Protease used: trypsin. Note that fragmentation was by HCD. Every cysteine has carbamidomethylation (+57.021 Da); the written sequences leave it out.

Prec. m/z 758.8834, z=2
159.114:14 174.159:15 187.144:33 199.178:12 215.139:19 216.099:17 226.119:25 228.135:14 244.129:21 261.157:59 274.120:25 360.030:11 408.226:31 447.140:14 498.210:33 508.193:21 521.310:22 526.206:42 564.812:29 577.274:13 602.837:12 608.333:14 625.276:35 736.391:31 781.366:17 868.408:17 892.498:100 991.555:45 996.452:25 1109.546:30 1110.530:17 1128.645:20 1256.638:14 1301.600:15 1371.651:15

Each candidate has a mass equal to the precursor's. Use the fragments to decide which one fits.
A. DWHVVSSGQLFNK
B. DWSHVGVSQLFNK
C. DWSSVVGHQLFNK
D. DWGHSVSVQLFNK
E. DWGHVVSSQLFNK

The peptide is DWSHVGVSQLFNK (B). Matched b and y fragment ions: 7 for A, 14 for B, 8 for C, 7 for D and 9 for E.

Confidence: secure
Peaks accounted for: 892.50 = y8; 261.16 = y2; 991.56 = y9; 526.21 = b4; 625.28 = b5; 498.21 = a4; 408.23 = y3; 736.39 = y6; 1109.55 = b10; 564.81 = y10²⁺; 274.12 = a2; 996.45 = b9; 521.31 = y4; 508.19 = b4-H2O; 244.13 = y2-NH3; 781.37 = b7; 868.41 = b8; 216.10 = internal SQ; 608.33 = y11²⁺